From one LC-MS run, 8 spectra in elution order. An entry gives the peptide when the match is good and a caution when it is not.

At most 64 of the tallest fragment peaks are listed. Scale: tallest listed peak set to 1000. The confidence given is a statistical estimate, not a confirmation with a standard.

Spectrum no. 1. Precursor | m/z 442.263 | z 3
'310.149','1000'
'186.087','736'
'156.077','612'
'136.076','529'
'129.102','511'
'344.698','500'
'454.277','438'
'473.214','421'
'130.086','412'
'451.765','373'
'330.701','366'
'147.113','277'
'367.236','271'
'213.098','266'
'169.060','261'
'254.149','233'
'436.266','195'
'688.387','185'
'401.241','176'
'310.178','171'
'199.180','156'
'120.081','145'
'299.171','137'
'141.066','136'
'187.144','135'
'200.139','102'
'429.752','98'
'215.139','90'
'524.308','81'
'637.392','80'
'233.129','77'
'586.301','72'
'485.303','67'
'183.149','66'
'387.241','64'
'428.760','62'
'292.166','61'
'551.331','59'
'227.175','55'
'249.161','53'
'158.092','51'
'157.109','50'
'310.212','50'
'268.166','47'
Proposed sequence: RPLSPHLTIYK (confidence 0.99)
Chemical formula: C62H101N17O15 | Protein's organism: Mus musculus
Peak assignments:
'310.149','1000' ?
'186.087','736' ?
'156.077','612' ?
'136.076','529' imm(Y)
'129.102','511' y1-H2O
'344.698','500' b6 2+
'454.277','438' b4
'473.214','421' ?
'130.086','412' y1-NH3
'451.765','373' b8 2+
'330.701','366' ?
'147.113','277' y1
'367.236','271' ?
'213.098','266' ?
'169.060','261' ?
'254.149','233' ?
'436.266','195' ?
'688.387','185' b6
'401.241','176' b7 2+
'310.178','171' y2
'199.180','156' ?
'120.081','145' ?
'299.171','137' ?
'141.066','136' ?
'187.144','135' ?
'200.139','102' ?
'429.752','98' ?
'215.139','90' ?
'524.308','81' y4
'637.392','80' y5
'233.129','77' ?
'586.301','72' ?
'485.303','67' ?
'183.149','66' ?
'387.241','64' ?
'428.760','62' ?
'292.166','61' y2-H2O
'551.331','59' b5
'227.175','55' ?
'249.161','53' ?
'158.092','51' ?
'157.109','50' ?
'310.212','50' ?
'268.166','47' ?

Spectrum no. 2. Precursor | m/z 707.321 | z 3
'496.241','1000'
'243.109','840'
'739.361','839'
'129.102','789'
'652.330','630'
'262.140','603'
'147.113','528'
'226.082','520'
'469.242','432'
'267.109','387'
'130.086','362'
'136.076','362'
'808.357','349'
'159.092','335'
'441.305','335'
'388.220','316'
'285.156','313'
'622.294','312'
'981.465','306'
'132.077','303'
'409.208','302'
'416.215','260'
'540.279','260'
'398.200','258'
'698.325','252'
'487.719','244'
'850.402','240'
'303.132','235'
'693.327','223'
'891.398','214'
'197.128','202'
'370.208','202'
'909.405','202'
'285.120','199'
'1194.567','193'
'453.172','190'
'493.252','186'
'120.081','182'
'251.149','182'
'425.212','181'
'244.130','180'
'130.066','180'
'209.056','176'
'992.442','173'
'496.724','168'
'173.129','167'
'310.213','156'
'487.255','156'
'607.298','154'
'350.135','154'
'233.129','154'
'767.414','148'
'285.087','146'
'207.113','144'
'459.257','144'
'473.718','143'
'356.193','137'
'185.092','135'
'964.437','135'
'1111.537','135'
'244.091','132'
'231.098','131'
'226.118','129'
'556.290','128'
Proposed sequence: NQIHEADTTENQSGVSFDK (confidence 0.99)
Chemical formula: C87H134N26O36 | Protein's organism: Mus musculus
Peak assignments:
'496.241','1000' y4
'243.109','840' b2
'739.361','839' y7
'129.102','789' y1-H2O
'652.330','630' y6
'262.140','603' y2
'147.113','528' y1
'226.082','520' b2-NH3
'469.242','432' ?
'267.109','387' internal-HE
'130.086','362' y1-NH3
'136.076','362' ?
'808.357','349' b7
'159.092','335' ?
'441.305','335' ?
'388.220','316' ?
'285.156','313' ?
'622.294','312' b5
'981.465','306' y9
'132.077','303' ?
'409.208','302' y3
'416.215','260' ?
'540.279','260' ?
'398.200','258' ?
'698.325','252' ?
'487.719','244' ?
'850.402','240' ?
'303.132','235' ?
'693.327','223' b6
'891.398','214' b8-H2O
'197.128','202' ?
'370.208','202' ?
'909.405','202' b8
'285.120','199' ?
'1194.567','193' ?
'453.172','190' internal-HEAD
'493.252','186' b4
'120.081','182' imm(F)
'251.149','182' internal-IH
'425.212','181' y8-H2O 2+
'244.130','180' y2-H2O
'130.066','180' ?
'209.056','176' ?
'992.442','173' b9-H2O
'496.724','168' b9-H2O 2+
'173.129','167' ?
'310.213','156' ?
'487.255','156' ?
'607.298','154' ?
'350.135','154' internal-SFD
'233.129','154' ?
'767.414','148' ?
'285.087','146' ?
'207.113','144' ?
'459.257','144' ?
'473.718','143' ?
'356.193','137' b3
'185.092','135' ?
'964.437','135' y9-NH3
'1111.537','135' ?
'244.091','132' internal-EN
'231.098','131' internal-TE
'226.118','129' ?
'556.290','128' ?

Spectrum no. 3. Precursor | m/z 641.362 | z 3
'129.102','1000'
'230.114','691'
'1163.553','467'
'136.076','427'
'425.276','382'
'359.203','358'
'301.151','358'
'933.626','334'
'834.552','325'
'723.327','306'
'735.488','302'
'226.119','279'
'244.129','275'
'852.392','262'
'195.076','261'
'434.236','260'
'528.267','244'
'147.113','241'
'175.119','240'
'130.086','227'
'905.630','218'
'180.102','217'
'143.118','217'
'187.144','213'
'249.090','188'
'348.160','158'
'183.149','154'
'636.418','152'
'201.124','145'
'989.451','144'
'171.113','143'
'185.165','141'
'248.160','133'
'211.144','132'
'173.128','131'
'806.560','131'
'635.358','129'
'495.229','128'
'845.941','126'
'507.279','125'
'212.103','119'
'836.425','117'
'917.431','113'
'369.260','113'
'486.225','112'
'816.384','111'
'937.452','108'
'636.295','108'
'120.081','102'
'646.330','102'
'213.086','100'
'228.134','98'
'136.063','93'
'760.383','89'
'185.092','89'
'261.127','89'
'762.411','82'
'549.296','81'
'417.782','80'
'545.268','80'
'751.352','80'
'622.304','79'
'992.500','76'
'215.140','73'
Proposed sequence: VLRPGLVVVHTEDGTTTK (confidence 0.99)
Chemical formula: C84H144N24O27 | Protein's organism: Mus musculus
Peak assignments:
'129.102','1000' y1-H2O
'230.114','691' ?
'1163.553','467' ?
'136.076','427' ?
'425.276','382' ?
'359.203','358' ?
'301.151','358' ?
'933.626','334' b9
'834.552','325' b8
'723.327','306' ?
'735.488','302' b7
'226.119','279' ?
'244.129','275' ?
'852.392','262' y8
'195.076','261' ?
'434.236','260' ?
'528.267','244' ?
'147.113','241' y1
'175.119','240' ?
'130.086','227' y1-NH3
'905.630','218' a9
'180.102','217' ?
'143.118','217' ?
'187.144','213' ?
'249.090','188' ?
'348.160','158' ?
'183.149','154' ?
'636.418','152' b6
'201.124','145' ?
'989.451','144' y9
'171.113','143' ?
'185.165','141' a2
'248.160','133' y2
'211.144','132' ?
'173.128','131' ?
'806.560','131' a8
'635.358','129' p-H2O 3+
'495.229','128' y9 2+
'845.941','126' ?
'507.279','125' y5
'212.103','119' ?
'836.425','117' ?
'917.431','113' ?
'369.260','113' b3
'486.225','112' y9-H2O 2+
'816.384','111' ?
'937.452','108' ?
'636.295','108' ?
'120.081','102' ?
'646.330','102' ?
'213.086','100' ?
'228.134','98' ?
'136.063','93' ?
'760.383','89' ?
'185.092','89' ?
'261.127','89' ?
'762.411','82' ?
'549.296','81' ?
'417.782','80' b8 2+
'545.268','80' ?
'751.352','80' y7
'622.304','79' y6
'992.500','76' ?
'215.140','73' ?

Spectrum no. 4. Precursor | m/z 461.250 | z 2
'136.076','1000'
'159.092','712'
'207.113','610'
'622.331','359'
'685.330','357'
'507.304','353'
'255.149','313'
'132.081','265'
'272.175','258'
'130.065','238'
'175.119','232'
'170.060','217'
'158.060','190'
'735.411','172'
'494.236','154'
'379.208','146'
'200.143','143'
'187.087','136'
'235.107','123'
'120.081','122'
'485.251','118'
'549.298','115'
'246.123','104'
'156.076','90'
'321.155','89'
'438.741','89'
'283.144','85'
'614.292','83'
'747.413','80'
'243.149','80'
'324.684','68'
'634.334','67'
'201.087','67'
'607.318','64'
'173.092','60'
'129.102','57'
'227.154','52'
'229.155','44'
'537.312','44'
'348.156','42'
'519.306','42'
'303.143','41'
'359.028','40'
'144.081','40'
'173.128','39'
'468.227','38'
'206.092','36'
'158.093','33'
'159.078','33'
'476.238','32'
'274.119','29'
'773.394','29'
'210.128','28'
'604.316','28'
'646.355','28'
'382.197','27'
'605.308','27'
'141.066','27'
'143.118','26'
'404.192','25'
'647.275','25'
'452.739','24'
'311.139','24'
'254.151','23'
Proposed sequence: no peptide assigned

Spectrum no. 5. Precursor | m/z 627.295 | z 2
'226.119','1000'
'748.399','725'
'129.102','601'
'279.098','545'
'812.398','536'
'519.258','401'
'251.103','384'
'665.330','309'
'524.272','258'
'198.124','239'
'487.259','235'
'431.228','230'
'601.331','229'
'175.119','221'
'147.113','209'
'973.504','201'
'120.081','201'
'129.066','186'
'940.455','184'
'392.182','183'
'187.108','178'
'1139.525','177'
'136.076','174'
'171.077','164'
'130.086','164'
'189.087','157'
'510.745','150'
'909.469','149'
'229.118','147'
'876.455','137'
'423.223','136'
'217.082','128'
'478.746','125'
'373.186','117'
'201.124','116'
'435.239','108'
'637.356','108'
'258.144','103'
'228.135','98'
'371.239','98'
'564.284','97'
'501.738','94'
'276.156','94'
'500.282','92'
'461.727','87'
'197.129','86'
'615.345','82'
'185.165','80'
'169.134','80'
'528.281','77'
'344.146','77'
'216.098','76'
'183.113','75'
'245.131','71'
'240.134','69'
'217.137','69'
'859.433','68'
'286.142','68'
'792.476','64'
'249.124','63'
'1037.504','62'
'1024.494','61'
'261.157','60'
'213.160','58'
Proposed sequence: TDPQFTELM(ox)R (confidence 0.99)
Chemical formula: C53H84N14O19S
Peak assignments:
'226.119','1000' ?
'748.399','725' y6-CH4SO
'129.102','601' ?
'279.098','545' ?
'812.398','536' y6
'519.258','401' y8 2+
'251.103','384' ?
'665.330','309' y5
'524.272','258' ?
'198.124','239' ?
'487.259','235' y8-CH4SO 2+
'431.228','230' ?
'601.331','229' y5-CH4SO
'175.119','221' y1
'147.113','209' ?
'973.504','201' y8-CH4SO
'120.081','201' imm(F)
'129.066','186' ?
'940.455','184' y7
'392.182','183' ?
'187.108','178' ?
'1139.525','177' ?
'136.076','174' ?
'171.077','164' ?
'130.086','164' ?
'189.087','157' a2
'510.745','150' y8-NH3 2+
'909.469','149' ?
'229.118','147' ?
'876.455','137' y7-CH4SO
'423.223','136' ?
'217.082','128' b2
'478.746','125' ?
'373.186','117' internal-PQF
'201.124','116' ?
'435.239','108' y3
'637.356','108' ?
'258.144','103' ?
'228.135','98' ?
'371.239','98' y3-CH4SO
'564.284','97' y4
'501.738','94' ?
'276.156','94' ?
'500.282','92' y4-CH4SO
'461.727','87' y7-H2O 2+
'197.129','86' ?
'615.345','82' ?
'185.165','80' ?
'169.134','80' ?
'528.281','77' ?
'344.146','77' ?
'216.098','76' ?
'183.113','75' ?
'245.131','71' ?
'240.134','69' ?
'217.137','69' ?
'859.433','68' ?
'286.142','68' a3
'792.476','64' ?
'249.124','63' ?
'1037.504','62' y8
'1024.494','61' ?
'261.157','60' ?
'213.160','58' ?

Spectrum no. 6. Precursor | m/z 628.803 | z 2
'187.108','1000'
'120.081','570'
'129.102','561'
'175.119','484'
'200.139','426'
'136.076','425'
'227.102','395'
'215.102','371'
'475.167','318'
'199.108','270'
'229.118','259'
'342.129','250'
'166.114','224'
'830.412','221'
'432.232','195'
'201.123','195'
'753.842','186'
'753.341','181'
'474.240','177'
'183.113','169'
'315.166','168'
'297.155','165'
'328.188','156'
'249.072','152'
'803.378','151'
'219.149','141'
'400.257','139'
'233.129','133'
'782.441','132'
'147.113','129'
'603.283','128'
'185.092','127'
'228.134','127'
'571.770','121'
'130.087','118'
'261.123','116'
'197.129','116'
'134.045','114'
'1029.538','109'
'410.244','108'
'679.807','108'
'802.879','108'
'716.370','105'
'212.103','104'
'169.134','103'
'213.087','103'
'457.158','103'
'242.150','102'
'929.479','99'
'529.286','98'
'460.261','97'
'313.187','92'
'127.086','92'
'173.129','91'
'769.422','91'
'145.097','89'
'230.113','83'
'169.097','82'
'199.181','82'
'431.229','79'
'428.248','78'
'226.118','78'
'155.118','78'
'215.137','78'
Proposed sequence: DPSKIQLPEDD (confidence 0.50)
Peak assignments:
'187.108','1000' ?
'120.081','570' ?
'129.102','561' ?
'175.119','484' ?
'200.139','426' ?
'136.076','425' ?
'227.102','395' ?
'215.102','371' ?
'475.167','318' y4
'199.108','270' ?
'229.118','259' ?
'342.129','250' ?
'166.114','224' ?
'830.412','221' ?
'432.232','195' ?
'201.123','195' ?
'753.842','186' ?
'753.341','181' ?
'474.240','177' ?
'183.113','169' ?
'315.166','168' ?
'297.155','165' ?
'328.188','156' ?
'249.072','152' y2
'803.378','151' ?
'219.149','141' ?
'400.257','139' ?
'233.129','133' ?
'782.441','132' b7
'147.113','129' ?
'603.283','128' ?
'185.092','127' a2
'228.134','127' ?
'571.770','121' ?
'130.087','118' ?
'261.123','116' ?
'197.129','116' ?
'134.045','114' y1
'1029.538','109' ?
'410.244','108' ?
'679.807','108' ?
'802.879','108' ?
'716.370','105' ?
'212.103','104' ?
'169.134','103' ?
'213.087','103' b2
'457.158','103' y4-H2O
'242.150','102' ?
'929.479','99' ?
'529.286','98' ?
'460.261','97' ?
'313.187','92' ?
'127.086','92' ?
'173.129','91' ?
'769.422','91' ?
'145.097','89' ?
'230.113','83' ?
'169.097','82' ?
'199.181','82' ?
'431.229','79' ?
'428.248','78' ?
'226.118','78' ?
'155.118','78' ?
'215.137','78' ?

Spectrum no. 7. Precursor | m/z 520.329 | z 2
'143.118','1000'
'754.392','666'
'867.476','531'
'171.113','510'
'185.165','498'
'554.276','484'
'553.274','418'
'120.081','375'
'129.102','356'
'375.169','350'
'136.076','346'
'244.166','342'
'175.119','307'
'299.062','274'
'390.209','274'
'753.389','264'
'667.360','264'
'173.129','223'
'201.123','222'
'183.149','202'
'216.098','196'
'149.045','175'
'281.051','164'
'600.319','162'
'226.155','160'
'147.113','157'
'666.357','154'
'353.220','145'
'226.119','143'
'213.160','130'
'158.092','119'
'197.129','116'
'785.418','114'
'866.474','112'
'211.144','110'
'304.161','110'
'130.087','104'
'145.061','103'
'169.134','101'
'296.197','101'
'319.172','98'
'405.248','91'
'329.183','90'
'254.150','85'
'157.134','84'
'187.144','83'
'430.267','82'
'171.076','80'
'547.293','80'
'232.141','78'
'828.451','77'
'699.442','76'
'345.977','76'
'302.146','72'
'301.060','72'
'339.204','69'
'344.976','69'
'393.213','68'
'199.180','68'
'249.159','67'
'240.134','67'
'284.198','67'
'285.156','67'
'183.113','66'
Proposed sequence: LVQGVISVPK (confidence 0.80)
Peak assignments:
'143.118','1000' ?
'754.392','666' ?
'867.476','531' ?
'171.113','510' ?
'185.165','498' a2
'554.276','484' ?
'553.274','418' ?
'120.081','375' ?
'129.102','356' y1-H2O
'375.169','350' ?
'136.076','346' ?
'244.166','342' y2
'175.119','307' ?
'299.062','274' ?
'390.209','274' ?
'753.389','264' ?
'667.360','264' ?
'173.129','223' ?
'201.123','222' ?
'183.149','202' ?
'216.098','196' ?
'149.045','175' ?
'281.051','164' ?
'600.319','162' ?
'226.155','160' y2-H2O
'147.113','157' y1
'666.357','154' ?
'353.220','145' ?
'226.119','143' ?
'213.160','130' b2
'158.092','119' ?
'197.129','116' ?
'785.418','114' ?
'866.474','112' ?
'211.144','110' ?
'304.161','110' ?
'130.087','104' y1-NH3
'145.061','103' ?
'169.134','101' ?
'296.197','101' ?
'319.172','98' ?
'405.248','91' y8-H2O 2+
'329.183','90' ?
'254.150','85' ?
'157.134','84' ?
'187.144','83' ?
'430.267','82' y4
'171.076','80' ?
'547.293','80' ?
'232.141','78' ?
'828.451','77' ?
'699.442','76' y7
'345.977','76' ?
'302.146','72' ?
'301.060','72' ?
'339.204','69' ?
'344.976','69' ?
'393.213','68' ?
'199.180','68' ?
'249.159','67' ?
'240.134','67' ?
'284.198','67' ?
'285.156','67' ?
'183.113','66' ?

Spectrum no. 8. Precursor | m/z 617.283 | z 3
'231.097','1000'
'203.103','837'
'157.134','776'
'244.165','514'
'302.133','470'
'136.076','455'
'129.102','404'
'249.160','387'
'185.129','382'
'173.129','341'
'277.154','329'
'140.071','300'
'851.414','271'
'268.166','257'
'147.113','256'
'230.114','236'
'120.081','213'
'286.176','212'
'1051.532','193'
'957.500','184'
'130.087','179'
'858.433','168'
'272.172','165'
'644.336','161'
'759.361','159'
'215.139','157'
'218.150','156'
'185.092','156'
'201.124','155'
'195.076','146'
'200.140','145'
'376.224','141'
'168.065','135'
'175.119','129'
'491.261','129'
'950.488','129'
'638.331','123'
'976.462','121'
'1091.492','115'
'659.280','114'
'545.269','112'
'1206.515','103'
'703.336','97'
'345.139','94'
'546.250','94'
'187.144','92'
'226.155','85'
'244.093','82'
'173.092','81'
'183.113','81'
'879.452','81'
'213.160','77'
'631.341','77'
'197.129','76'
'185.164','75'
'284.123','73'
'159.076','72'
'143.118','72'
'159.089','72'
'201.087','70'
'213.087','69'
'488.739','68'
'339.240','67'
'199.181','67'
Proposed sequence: TEAITQDN(deam)GGSHFSWAK (confidence 0.99)
Chemical formula: C80H116N22O29 | Protein's organism: Mus musculus
Peak assignments:
'231.097','1000' b2
'203.103','837' a2
'157.134','776' ?
'244.165','514' ?
'302.133','470' b3
'136.076','455' ?
'129.102','404' y1-H2O
'249.160','387' ?
'185.129','382' ?
'173.129','341' ?
'277.154','329' ?
'140.071','300' ?
'851.414','271' ?
'268.166','257' internal-AIT-H2O
'147.113','256' y1
'230.114','236' ?
'120.081','213' imm(F)
'286.176','212' internal-AIT
'1051.532','193' ?
'957.500','184' ?
'130.087','179' y1-NH3
'858.433','168' ?
'272.172','165' ?
'644.336','161' ?
'759.361','159' b7
'215.139','157' ?
'218.150','156' y2
'185.092','156' ?
'201.124','155' y2-NH3
'195.076','146' ?
'200.140','145' y2-H2O
'376.224','141' ?
'168.065','135' ?
'175.119','129' ?
'491.261','129' y4
'950.488','129' ?
'638.331','123' y5
'976.462','121' y9
'1091.492','115' y10
'659.280','114' y12-NH3 2+
'545.269','112' ?
'1206.515','103' y11
'703.336','97' ?
'345.139','94' internal-TQD
'546.250','94' y10 2+
'187.144','92' ?
'226.155','85' ?
'244.093','82' ?
'173.092','81' ?
'183.113','81' ?
'879.452','81' ?
'213.160','77' ?
'631.341','77' ?
'197.129','76' ?
'185.164','75' ?
'284.123','73' b3-H2O
'159.076','72' ?
'143.118','72' ?
'159.089','72' imm(W)
'201.087','70' ?
'213.087','69' b2-H2O
'488.739','68' y9 2+
'339.240','67' ?
'199.181','67' ?

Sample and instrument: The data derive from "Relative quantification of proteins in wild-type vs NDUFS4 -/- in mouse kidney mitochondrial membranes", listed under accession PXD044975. Sample from Mus musculus. Proteins were digested with trypsin. The fragmentation method was HCD, and the measurements were made on Q Exactive HF.